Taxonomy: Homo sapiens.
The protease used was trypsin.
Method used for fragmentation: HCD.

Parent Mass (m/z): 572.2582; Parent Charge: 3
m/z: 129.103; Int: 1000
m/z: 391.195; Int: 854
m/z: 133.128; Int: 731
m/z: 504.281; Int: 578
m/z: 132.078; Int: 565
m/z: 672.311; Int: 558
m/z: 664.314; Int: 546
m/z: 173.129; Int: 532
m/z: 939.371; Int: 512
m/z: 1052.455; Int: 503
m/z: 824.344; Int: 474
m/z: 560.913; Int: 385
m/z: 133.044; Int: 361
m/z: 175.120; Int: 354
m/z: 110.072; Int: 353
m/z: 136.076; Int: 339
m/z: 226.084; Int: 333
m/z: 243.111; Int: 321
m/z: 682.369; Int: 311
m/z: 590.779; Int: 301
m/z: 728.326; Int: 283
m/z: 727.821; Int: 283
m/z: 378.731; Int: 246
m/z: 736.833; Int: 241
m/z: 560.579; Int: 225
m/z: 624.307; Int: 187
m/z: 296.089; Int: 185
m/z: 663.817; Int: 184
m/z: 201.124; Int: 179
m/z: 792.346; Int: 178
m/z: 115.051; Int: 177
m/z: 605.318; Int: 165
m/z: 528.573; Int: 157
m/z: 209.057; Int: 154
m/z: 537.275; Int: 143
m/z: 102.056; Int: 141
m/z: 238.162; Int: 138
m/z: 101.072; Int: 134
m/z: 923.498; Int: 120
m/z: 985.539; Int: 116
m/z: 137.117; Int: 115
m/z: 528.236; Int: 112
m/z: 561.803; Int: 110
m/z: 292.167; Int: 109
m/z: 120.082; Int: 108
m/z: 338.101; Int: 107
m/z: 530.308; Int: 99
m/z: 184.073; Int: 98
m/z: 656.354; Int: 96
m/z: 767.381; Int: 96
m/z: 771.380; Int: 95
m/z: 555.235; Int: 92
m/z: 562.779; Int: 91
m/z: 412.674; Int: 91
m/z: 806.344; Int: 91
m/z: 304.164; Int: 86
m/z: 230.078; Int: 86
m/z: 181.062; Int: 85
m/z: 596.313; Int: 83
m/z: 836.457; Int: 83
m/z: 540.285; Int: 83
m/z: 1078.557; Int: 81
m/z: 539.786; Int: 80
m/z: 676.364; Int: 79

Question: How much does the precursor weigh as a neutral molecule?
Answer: Taking the proton mass 1.00728 off the m/z and then multiplying by 3 gives 1713.753 Da.

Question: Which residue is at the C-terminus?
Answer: It is arginine (R).

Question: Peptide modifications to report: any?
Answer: Yes, this peptide carries carbamidomethylation on C8 and carbamidomethylation on C9.

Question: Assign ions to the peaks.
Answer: y1 at 175.120, y2 at 304.164, y3 at 391.195, y4 at 504.281, y5 at 664.314, y6 at 824.344, y6++ at 412.674, y7 at 939.371, y8 at 1052.455, y9++ at 590.779, y10++ at 672.311, y11++ at 736.833, b2 at 243.111, y11-H2O++ at 727.821, y11-NH3++ at 728.326, y12-NH3++ at 792.346, b2-NH3 at 226.084, internal-LS-CO at 173.129, internal-LS at 201.124, internal-YK at 292.167, imm Q at 101.072, imm E at 102.056, imm C(cam) at 133.044, imm Y at 136.076

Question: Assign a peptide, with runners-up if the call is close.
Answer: NQEYKLDC(+57.02)C(+57.02)LSER (confidence 0.99)